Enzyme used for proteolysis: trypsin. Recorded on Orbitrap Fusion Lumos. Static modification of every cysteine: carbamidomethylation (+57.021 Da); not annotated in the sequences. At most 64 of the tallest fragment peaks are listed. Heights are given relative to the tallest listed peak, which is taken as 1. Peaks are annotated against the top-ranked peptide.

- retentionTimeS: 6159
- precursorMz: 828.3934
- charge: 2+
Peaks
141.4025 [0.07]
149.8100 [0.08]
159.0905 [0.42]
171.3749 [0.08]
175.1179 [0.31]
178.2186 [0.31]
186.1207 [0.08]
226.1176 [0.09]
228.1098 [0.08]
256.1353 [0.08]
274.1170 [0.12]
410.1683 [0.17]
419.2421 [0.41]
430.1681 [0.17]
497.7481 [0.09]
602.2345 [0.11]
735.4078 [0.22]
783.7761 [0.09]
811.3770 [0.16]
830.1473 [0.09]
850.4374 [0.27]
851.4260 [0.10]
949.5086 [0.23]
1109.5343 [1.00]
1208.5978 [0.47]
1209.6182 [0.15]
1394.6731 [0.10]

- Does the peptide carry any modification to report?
  Modifications to report: none.

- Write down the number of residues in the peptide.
  A total of 14 residues.

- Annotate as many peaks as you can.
  * 175.1179 = y1
* 735.4078 = y6
* 850.4374 = y7
* 949.5086 = y8
* 1109.5343 = y9
* 1208.5978 = y10
* 1394.6731 = y11
* 430.1681 = b4-H2O
* 274.1170 = internal SW
* 159.0905 = imm(W)

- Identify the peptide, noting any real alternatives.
  SSSWVCVDNSVIFR
Confidence: confident

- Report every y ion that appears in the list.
  y1, y6, y7, y8, y9, y10 and y11.

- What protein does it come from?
  Tectonic-3 (TCTN3, Q6NUS6), residues 128 to 141.

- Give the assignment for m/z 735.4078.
  Assignment for m/z 735.4078: y6, i.e. the last 6 residues (NSVIFR), charge 1+.

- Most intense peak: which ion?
  The peak at m/z 1109.5343 belongs to y9, i.e. the last 9 residues (CVDNSVIFR), charge 1+.